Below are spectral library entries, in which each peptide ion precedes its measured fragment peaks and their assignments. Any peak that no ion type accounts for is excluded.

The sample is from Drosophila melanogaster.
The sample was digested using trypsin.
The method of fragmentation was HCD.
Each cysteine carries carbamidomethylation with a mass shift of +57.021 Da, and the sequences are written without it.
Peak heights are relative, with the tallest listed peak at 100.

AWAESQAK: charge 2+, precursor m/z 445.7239
101.072	3	Imm-Q
129.103	9	y1-H2O
130.087	2	y1-NH3
147.113	5	y1
159.092	12	Imm-W
173.093	3	int AE-CO
200.104	1	int QA
200.140	2	y2-H2O
201.088	9	int AE
201.124	4	y2-NH3
216.099	6	int SQ
218.151	11	y2
230.130	48	a2
258.125	35	b2
270.108	1	int AES-H2O
287.136	6	int SQA
288.120	2	int AES
328.199	2	y3-H2O
329.161	1	b3
329.183	4	y3-NH3
346.210	4	y3
401.692	5	y7-NH3++
416.179	4	int AESQ
433.242	23	y4
544.275	4	y5-H2O
562.286	19	y5
615.311	4	y6-H2O
633.323	100	y6
819.399	5	y7
Assignment confidence: 99%

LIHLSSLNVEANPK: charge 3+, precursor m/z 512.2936
102.056	12	Imm-E
110.072	30	Imm-H
129.103	33	y1-H2O
130.087	11	y1-NH3
147.113	23	y1
173.129	10	int LS-CO
186.125	17	int NV-CO
199.182	10	a2
201.124	13	int LS
214.120	10	int NV
223.156	6	int IH-CO
226.156	21	y2-H2O
229.119	9	int VE
244.167	100	y2
251.151	19	int IH
341.184	10	y3-NH3
358.209	16	y3
364.235	46	b3
429.247	71	y4
477.319	19	b4
540.280	24	y5-H2O
558.291	92	y5
564.352	12	b5
633.375	41	b6-H2O
651.385	28	b6
657.359	37	y6
746.459	24	b7-H2O
754.379	15	y7-NH3
764.470	11	b7
771.403	28	y7
850.521	7	a8
878.515	37	b8
Assignment confidence: 99%